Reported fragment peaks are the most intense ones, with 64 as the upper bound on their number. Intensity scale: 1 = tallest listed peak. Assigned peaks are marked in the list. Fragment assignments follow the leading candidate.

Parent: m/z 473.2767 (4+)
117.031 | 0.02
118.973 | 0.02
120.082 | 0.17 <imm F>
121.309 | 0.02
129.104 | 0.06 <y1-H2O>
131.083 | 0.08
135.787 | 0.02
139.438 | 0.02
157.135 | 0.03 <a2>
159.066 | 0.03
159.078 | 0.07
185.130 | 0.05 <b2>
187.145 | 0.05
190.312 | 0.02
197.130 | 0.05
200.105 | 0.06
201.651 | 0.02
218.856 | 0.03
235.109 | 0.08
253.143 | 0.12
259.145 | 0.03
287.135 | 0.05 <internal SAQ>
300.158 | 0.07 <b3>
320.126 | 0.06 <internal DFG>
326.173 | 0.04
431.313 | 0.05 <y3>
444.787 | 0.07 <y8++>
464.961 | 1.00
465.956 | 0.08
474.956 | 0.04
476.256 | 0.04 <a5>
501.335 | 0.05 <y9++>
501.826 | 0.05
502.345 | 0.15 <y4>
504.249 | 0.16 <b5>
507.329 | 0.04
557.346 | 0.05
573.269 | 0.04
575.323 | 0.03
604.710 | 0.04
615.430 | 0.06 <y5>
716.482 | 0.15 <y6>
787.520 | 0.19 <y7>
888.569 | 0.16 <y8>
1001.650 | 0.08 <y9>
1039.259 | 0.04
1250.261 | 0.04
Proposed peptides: {"LADFGVSAQITATIAKRK": "firm, 99%"}
Modified residues: none | Formula: C84H144N24O25 | Precursor error: +2.2 ppm | Matched intensity: 42% | Source protein: Mitogen-activated protein kinase kinase kinase kinase 3 (MAP4K3, Q8IVH8) | Location: 152-169 | Order taken from the database: L1-A2, F4-G5, V6-Q9, K16-K18

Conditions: The sample was taken from Homo sapiens. The peptides come from proteins digested with trypsin. Fragment ions were generated by HCD.